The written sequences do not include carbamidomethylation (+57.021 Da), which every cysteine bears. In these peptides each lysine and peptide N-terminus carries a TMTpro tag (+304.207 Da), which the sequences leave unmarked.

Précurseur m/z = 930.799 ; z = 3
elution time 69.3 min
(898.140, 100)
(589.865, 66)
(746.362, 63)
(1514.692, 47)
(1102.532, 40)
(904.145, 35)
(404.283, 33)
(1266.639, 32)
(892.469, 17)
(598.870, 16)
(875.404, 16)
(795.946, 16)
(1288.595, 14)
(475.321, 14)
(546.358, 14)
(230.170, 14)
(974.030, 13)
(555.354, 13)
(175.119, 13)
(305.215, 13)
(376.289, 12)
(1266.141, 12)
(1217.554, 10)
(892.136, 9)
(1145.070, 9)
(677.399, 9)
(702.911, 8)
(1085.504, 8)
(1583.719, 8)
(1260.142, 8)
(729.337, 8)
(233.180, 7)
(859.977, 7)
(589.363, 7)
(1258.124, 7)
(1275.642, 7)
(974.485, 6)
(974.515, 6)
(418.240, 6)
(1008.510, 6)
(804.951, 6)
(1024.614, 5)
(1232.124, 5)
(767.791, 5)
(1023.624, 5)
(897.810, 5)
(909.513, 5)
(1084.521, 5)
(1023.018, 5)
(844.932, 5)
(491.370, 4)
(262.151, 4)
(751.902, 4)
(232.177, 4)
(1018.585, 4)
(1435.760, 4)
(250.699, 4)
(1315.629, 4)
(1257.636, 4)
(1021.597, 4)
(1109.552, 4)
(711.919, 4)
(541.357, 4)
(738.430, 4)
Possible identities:
  VAAMKS(ph)PEADQVEPACGVSR, 99%
Chemical formula: C102[13C]14H195N28[15N]4O40PS2 | Calculated monoisotopic mass: 2789.3738 Da | From protein: Protein FAM110B (Fam110b, Q8C739) | Residues: 229-248 | Taxon: Mus musculus | Order taken from the database: P7-E8, Q11-V12, P14-C16, G17-V18
Ions assigned:
175.119	y1
262.151	y2
305.215	tag ion
376.289	a1
404.283	b1
418.240	y4
475.321	b2
546.358	b3
555.354	b5++
589.865	b6-H3PO4++
677.399	b4
702.911	b8-H3PO4++
729.337	y7-NH3
738.430	b9-H3PO4++
746.362	y7
751.902	b8++
795.946	b10-H3PO4++
844.932	b10++
859.977	b11-H3PO4++
875.404	y8
898.140	parent-H3PO4+++
909.513	b12-H3PO4++
974.030	b13-H3PO4++
1008.510	y16-H3PO4++
1023.018	b13++
1084.521	y10-H2O
1085.504	y10-NH3
1102.532	y10
1109.552	y18-H3PO4++
1145.070	y19-H3PO4++
1217.554	y11
1288.595	y12
1514.692	y14
1583.719	y15-H3PO4

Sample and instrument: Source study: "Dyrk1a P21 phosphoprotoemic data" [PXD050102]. Taxonomy: Mus musculus. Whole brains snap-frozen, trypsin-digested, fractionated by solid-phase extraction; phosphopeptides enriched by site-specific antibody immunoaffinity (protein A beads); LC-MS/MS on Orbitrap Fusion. Sample conditions: material: whole brain; time: postnatal day 21; extract: phosphopeptide immunoaffinity enrichment. The proteins underwent trypsin digestion. Fragmentation by HCD; spectra measured on Orbitrap Fusion.